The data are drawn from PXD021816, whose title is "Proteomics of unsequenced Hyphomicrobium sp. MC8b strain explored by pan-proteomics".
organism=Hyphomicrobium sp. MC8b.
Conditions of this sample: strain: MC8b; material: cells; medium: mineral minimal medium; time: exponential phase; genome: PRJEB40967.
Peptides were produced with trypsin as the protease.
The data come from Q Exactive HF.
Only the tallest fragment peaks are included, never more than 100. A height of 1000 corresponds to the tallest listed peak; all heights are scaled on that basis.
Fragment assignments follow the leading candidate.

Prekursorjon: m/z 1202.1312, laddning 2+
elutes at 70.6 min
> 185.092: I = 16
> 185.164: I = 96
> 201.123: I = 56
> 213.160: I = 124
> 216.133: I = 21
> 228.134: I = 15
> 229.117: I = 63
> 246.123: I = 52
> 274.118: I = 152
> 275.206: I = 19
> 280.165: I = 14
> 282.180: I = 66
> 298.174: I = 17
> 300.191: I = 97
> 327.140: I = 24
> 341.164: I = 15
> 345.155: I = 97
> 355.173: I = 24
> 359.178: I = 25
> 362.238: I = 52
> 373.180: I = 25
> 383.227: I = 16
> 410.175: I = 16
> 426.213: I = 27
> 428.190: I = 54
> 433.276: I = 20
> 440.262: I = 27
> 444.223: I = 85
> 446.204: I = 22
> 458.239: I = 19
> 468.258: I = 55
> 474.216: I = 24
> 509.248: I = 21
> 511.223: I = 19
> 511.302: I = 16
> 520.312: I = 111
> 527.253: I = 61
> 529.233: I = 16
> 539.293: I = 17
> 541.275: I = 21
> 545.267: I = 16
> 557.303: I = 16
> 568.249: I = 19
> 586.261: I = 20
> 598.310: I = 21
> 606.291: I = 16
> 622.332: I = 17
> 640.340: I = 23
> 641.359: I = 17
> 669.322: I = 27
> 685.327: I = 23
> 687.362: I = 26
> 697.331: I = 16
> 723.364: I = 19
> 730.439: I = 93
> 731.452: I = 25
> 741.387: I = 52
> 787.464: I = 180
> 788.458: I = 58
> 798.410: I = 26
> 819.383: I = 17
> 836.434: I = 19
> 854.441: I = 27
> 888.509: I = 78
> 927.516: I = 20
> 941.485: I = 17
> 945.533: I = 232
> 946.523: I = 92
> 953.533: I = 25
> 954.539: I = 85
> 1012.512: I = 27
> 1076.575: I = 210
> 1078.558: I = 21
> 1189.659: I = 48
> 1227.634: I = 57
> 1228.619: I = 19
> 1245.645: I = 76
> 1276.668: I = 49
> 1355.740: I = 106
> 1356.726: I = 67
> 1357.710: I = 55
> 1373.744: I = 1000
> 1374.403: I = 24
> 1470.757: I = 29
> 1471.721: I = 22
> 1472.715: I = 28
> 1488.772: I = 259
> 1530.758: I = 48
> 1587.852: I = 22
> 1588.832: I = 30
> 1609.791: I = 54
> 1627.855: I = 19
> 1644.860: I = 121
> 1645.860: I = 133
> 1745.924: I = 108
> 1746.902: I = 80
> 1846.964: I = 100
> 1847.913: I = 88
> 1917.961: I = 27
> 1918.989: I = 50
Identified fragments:
ion	m/z
y2 +KK	275.206
y3 +S	362.238
y4 +A	433.276
y5 +S	520.312
y7 +PI	730.439
y8 +G	787.464
y9 +T	888.509
y10 +G	945.533
y11 +M	1076.575
y12 +I	1189.659
y13 +S	1276.668
y14 +P	1373.744
y15 +D	1488.772
y16 +V	1587.852
y17 +G	1644.860
y18 +T	1745.924
y19 +T	1846.964
y20 +A	1917.961
b2 +IV	213.160
b3 +S	300.191
b5 +WA	557.303
y10-H2O	927.516
y14-H2O	1355.740
y14-NH3	1356.726
y15-H2O	1470.757
y15-NH3	1471.721
y17-NH3	1627.855
b3-H2O	282.180
b4-H2O	468.258
b5-H2O	539.293
b6-H2O	640.340
b7-H2O	741.387
b8-H2O	798.410
b10-H2O	1012.512
a2	185.164
int. PS	185.092
int. SI	201.123
int. SK	216.133
int. SW-CO	246.123
int. SW	274.118
int. PSI-H2O	280.165
int. PSI	298.174
int. SWA	345.155
int. VSWA	444.223
int. SWAT	446.204
y15-NH3 iso1	1472.715
y17 iso1	1645.860
Proposed peptides:
1. IVSWATTGVDPSIMGTGPISASKK | 0.99
Chemical formula: C106H175N27O34S | Error: -1.5 ppm | Matched intensity: 71% | Bond coverage: 20 of 23 | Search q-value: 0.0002 | Neutral mass: 2402.248 Da | Order not fixed by the main ion series: I1-V2, P18-I19